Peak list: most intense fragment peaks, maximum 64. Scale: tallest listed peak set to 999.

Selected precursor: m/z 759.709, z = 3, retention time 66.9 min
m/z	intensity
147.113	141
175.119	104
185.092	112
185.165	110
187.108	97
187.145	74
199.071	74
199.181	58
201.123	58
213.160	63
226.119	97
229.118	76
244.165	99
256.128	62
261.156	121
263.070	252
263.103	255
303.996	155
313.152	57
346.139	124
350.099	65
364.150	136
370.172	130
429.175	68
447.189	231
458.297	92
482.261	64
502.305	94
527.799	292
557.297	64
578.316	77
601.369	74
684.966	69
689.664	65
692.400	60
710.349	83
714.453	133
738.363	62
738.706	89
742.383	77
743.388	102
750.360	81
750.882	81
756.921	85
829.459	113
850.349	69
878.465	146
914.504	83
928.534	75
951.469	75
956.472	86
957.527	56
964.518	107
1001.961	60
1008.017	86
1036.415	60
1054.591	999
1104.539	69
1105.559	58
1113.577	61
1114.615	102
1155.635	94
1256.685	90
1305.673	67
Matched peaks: y(1) +K 147.113, y(4) +PTL 458.297, y(6) +SF 692.400, y(7) +H 829.459, y(8) +V 928.534, y(9) +K[+58.0055] 1114.615, y(13)++ 756.921, y(15)++ +NE 878.465, y(17)++ +TA 964.518, y(18)++ +S 1008.017, b(2) +M[+15.9949]D 263.070, b(3) +S 350.099, b(2)-CH4SO 199.071
Interpretation: M[+15.9949]DSTANEVEAVK[+58.0055]VHSFPTLK (0.75)

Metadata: Sample origin: Bos taurus. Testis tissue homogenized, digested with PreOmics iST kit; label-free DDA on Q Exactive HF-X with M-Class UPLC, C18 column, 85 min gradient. Enzymatic digestion was performed using trypsin. Fragmentation = HCD.